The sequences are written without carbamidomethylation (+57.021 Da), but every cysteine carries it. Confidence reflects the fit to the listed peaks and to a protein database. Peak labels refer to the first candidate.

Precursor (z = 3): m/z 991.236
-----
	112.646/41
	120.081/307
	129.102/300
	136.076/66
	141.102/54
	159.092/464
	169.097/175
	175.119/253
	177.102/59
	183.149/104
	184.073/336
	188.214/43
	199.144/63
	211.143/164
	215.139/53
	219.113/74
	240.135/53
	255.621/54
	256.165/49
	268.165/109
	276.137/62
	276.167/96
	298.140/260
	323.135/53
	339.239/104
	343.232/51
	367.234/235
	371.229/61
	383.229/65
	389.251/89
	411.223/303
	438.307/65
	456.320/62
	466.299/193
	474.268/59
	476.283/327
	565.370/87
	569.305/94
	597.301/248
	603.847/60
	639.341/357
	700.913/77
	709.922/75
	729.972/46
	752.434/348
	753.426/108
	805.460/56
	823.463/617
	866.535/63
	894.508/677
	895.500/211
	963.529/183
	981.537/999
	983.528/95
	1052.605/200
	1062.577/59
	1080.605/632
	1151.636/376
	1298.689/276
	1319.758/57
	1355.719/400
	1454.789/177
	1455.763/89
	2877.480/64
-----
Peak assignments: 175.119 (y1), 276.167 (y2), 389.251 (y3), 476.283 (y4), 639.341 (y5), 752.434 (y6), 823.463 (y7), 894.508 (y8), 981.537 (y9), 1080.605 (y10), 1151.636 (y11), 1298.689 (y12), 1355.719 (y13), 1454.789 (y14), 343.232 (b3), 456.320 (b4), 866.535 (b8), 1052.605 (b9), 1319.758 (b12), 709.922 (b13++), 805.460 (y7-H2O), 963.529 (y9-H2O), 1062.577 (y10-H2O), 438.307 (b4-H2O), 700.913 (b13-H2O++), 141.102 (internal-PA-CO), 169.097 (internal-PA), 183.149 (internal-IP-CO), 199.144 (internal-VV), 211.143 (internal-IP), 215.139 (internal-TI), 219.113 (internal-FA), 256.165 (internal-GVV), 268.165 (internal-PLG), 298.140 (internal-PAE), 367.234 (internal-PLGV), 383.229 (internal-TIPA), 411.223 (internal-IPAE), 466.299 (internal-PLGVV), 565.370 (internal-PLGVVV), 597.301 (internal-PAELW), 120.081 (F immonium), 136.076 (Y immonium), 159.092 (W immonium)
Proposed sequence: IKTIPAELWPLGVVVGFAVSAAIYSITR
Posterior probability: 98%
Molecular formula: C142H227N33O36
Calculated monoisotopic mass: 2970.6947 Da
Intensity explained: 83%
Protein: NADH-ubiquinone reductase complex 1 MLRQ subunit (NCU06740, Q1K8U3)
Position in protein: 39-66
Protein's organism: Neurospora crassa
Neutral mass: 2970.686 Da

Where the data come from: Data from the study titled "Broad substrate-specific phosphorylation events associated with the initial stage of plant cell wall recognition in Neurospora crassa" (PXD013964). Sample origin: Neurospora crassa. Sample details: strain: FGSC 2489; genotype: wild type; medium: Vogel's salts, pre-grown on 2% sucrose; treatment: glucomannodextrins; dose: 2 mM; time: 2 minute. Proteolytic enzyme: trypsin. Instrument = Q Exactive.